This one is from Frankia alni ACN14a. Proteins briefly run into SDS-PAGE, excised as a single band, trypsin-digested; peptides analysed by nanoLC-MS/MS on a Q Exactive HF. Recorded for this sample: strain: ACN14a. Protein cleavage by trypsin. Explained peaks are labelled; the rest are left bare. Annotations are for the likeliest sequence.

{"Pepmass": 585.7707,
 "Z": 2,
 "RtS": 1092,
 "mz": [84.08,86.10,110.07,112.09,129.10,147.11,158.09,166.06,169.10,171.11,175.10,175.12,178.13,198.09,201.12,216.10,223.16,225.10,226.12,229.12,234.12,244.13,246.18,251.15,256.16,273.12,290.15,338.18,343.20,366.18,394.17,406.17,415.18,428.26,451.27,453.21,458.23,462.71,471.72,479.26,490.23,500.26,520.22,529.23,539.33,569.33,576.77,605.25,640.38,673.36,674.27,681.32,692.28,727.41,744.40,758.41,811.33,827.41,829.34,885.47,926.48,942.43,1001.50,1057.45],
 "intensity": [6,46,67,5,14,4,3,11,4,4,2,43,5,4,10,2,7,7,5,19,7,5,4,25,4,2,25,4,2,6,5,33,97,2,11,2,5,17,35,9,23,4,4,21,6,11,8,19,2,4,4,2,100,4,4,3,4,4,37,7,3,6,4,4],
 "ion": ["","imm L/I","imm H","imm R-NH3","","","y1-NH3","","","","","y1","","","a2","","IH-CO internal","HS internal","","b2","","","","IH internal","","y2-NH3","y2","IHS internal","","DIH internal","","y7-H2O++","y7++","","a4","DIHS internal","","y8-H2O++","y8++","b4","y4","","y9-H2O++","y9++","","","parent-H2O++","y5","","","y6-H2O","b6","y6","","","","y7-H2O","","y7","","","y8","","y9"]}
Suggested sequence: IDIHSDAEDR (prob. 99%)
Chemical formula: C47H75N15O20
Monoisotopic mass: 1169.5313 Da
Error: -3.8 ppm
Explained intensity: 83%
Bonds covered: 8 of 9
Protein match: Transcription termination/antitermination protein NusA (nusA, Q0RDS2)
Protein positions: 316-325
Neutral mass: 1169.527 Da
Residues the ladder does not order: A7-E8
Apparently also in the isolation window: VAAGEASSAPGVR (2+, m/z 586.31): 171.11 b2; 428.26 y4; 673.36 y7; 744.40 y8; 1001.50 y11